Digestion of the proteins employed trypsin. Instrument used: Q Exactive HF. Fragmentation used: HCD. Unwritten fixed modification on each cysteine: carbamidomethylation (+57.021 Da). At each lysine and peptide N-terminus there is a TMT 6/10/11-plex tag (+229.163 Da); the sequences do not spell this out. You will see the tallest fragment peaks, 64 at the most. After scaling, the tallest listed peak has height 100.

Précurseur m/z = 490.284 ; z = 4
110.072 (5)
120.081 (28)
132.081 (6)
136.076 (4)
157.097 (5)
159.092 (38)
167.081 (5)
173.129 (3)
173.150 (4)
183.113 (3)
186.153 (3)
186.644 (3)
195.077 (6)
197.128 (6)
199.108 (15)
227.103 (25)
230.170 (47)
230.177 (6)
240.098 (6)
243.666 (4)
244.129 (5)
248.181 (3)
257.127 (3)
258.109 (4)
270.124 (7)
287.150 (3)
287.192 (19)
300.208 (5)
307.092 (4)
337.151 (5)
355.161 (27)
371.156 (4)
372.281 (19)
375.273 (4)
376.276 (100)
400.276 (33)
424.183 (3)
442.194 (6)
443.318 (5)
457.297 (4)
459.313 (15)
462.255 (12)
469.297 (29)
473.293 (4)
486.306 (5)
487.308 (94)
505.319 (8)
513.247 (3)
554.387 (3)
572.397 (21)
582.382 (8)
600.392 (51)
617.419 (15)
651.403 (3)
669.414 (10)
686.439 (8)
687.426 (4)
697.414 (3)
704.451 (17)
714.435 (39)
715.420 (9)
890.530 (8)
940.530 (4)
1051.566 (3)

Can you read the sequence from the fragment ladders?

A precursor at m/z 490.284 with charge 4+ means a neutral mass of 1957.107 Da.

y series | from C-terminus | start H2O + H+ (19.018):
y1 376.276: +357.258 = K(+229.16)
y3 617.419: +241.143 = tentatively L/I + Q, order unknown
y4 704.451: +87.032 = S
y5 890.530: +186.079 = W
Interval from the last y ion to the full peptide (MH+): 1067.58 = an unread stretch

b series, reading in from the N-terminus, initial value a proton (1.007):
b1 287.192: +286.185 = G with the terminal +229.16
b2 400.276: +113.084 = L/I
b3 487.308: +87.032 = S
b4 600.392: +113.084 = L/I
b5 714.435: +114.043 = N
b7 940.530: +226.095 = tentatively E + P, order unknown

Between the cleavages of b 940.530 and y 890.530, by the precursor mass: 128.06 = Q

Result: GLSLN[226.095]QWS[241.143]K, incomplete where a mass is shown. Leu and Ile weigh the same, so both are written L.

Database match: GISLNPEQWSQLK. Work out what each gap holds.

The gap of 226.095 is PE, calculated 226.095.
The gap of 241.143 is QL, calculated 241.143.
The peptide's calculated mass is 1957.104 Da.

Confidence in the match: secure
Ions assigned:
159.092  immonium W
199.108  int(PE-CO)
227.103  int(PE)
230.170  whole tag
240.098  int(EQ-H2O)
258.109  int(EQ)
287.192  b1
337.151  int(PEQ-H2O)
355.161  int(PEQ)
372.281  a2
376.276  y1
400.276  b2
459.313  a3
469.297  b3-H2O
487.308  b3
572.397  a4
582.382  b4-H2O
600.392  b4
617.419  y3
686.439  y4-H2O
687.426  y4-NH3
697.414  b5-NH3
704.451  y4
714.435  b5
890.530  y5
940.530  b7
1051.566  b8-NH3